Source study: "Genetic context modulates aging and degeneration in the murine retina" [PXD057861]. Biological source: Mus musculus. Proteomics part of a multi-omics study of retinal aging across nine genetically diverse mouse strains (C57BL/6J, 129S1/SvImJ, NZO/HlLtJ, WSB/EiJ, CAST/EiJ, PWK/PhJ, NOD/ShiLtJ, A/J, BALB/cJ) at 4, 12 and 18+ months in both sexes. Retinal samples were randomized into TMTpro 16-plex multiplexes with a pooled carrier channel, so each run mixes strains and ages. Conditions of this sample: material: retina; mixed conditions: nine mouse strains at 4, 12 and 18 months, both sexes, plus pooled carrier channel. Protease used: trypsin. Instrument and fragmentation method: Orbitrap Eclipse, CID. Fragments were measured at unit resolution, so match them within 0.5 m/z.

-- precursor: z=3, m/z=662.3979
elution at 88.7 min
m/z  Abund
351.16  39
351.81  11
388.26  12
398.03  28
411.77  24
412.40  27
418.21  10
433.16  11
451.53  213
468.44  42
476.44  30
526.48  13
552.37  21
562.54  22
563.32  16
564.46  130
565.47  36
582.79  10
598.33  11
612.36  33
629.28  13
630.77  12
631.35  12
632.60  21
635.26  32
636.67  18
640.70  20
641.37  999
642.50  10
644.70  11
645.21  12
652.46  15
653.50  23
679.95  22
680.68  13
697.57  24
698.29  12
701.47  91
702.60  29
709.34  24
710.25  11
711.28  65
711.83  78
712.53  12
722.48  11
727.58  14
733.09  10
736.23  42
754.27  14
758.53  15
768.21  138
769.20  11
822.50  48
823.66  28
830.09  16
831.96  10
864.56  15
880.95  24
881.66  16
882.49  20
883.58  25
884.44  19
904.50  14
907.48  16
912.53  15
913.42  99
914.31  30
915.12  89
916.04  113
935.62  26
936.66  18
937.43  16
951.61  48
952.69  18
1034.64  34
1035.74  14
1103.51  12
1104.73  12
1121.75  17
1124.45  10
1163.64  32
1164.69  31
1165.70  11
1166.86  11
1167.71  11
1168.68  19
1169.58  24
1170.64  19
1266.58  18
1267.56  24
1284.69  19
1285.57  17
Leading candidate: (tmtpro)-TVM(ox)GILVSYHIK(tmtpro), 99%
Modified residues: a TMTpro tag on the N-terminus, oxidation on M3 and a TMTpro tag on K12
Formula: C79[13C]14H155N17[15N]4O23S
Intensity explained: 28%
Backbone bonds with an ion: 7 of 11
Organism: Mus musculus
Observed mass: 1984.172 Da
Peaks accounted for:
451.53,y1
468.44,b6(2+)
476.44,y5(2+)
552.37,b8-H2O(2+)
564.46,y2
565.47,y2 M+1
701.47,y3
702.60,y3 M+1
709.34,b4
710.25,b4 M+1
768.21,b11(2+)
822.50,b5
823.66,b5 M+1
935.62,b6
936.66,b6 M+1
951.61,y5
952.69,y5 M+1
1034.64,b7
1035.74,b7 M+1
1163.64,y7